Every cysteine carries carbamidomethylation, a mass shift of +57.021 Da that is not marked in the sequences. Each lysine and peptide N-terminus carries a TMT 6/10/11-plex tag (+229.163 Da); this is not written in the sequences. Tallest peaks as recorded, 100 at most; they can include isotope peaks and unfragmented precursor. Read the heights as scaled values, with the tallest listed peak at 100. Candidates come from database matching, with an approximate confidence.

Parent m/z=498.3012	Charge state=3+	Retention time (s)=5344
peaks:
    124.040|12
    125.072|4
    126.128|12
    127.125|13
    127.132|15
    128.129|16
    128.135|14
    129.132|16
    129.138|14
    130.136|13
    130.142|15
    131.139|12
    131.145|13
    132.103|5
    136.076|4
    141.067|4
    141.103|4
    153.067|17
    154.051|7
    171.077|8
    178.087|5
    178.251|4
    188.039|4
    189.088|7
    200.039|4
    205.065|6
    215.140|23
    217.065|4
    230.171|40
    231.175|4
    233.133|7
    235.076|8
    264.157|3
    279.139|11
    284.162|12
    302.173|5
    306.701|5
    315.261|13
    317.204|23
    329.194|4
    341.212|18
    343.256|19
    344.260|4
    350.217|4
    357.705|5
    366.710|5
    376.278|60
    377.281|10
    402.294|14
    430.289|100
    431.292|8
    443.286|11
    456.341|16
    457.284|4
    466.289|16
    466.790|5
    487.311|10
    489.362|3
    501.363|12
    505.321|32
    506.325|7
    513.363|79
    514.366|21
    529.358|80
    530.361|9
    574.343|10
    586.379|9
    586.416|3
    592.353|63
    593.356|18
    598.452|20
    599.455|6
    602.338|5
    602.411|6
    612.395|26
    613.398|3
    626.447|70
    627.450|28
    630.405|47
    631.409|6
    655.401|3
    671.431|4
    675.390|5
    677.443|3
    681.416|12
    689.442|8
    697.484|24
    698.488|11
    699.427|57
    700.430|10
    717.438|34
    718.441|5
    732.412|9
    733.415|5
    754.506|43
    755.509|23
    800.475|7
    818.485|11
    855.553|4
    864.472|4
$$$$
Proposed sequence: ILGLAGM(+15.99)SEK (confident)
Modified residues: oxidation on M7 | Error: +5.4 ppm | Matched intensity: 51% | Backbone bonds with an ion: 9 of 9 | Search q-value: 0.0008 | Source protein: Methyl-accepting chemotaxis sensory transducer (Dhaf_4393, B8FVJ6) | Protein positions: 244-253 | Species: Desulfitobacterium hafniense | Observed mass: 1491.882 Da
Labelled peaks:
- 126.128: tag reporter
- 127.125: tag reporter
- 127.132: tag reporter
- 128.129: tag reporter
- 128.135: tag reporter
- 129.132: tag reporter
- 129.138: tag reporter
- 130.136: tag reporter
- 130.142: tag reporter
- 131.139: tag reporter
- 131.145: tag reporter
- 230.171: intact tag
- 231.175: intact tag M+1
- 315.261: a1
- 343.256: b1
- 344.260: b1 M+1
- 376.278: y1
- 377.281: y1 M+1
- 456.341: b2
- 487.311: y2-H2O
- 505.321: y2
- 506.325: y2 M+1
- 513.363: b3
- 514.366: b3 M+1
- 574.343: y3-H2O
- 592.353: y3
- 593.356: y3 M+1
- 598.452: a4
- 599.455: a4 M+1
- 626.447: b4
- 627.450: b4 M+1
- 675.390: y4-CH4SO
- 697.484: b5
- 698.488: b5 M+1
- 732.412: y5-CH4SO
- 733.415: y5-CH4SO M+1
- 754.506: b6
- 755.509: b6 M+1

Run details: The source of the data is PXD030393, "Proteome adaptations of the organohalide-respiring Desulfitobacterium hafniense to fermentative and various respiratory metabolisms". Derived from Desulfitobacterium hafniense DCB-2. Experimental condition: strain: DCB-2; material: cells; extract: OFF-Gel peptide fraction; fraction: 06. The protease used was trypsin. The instrument was Orbitrap Fusion Lumos, and the fragmentation method was HCD.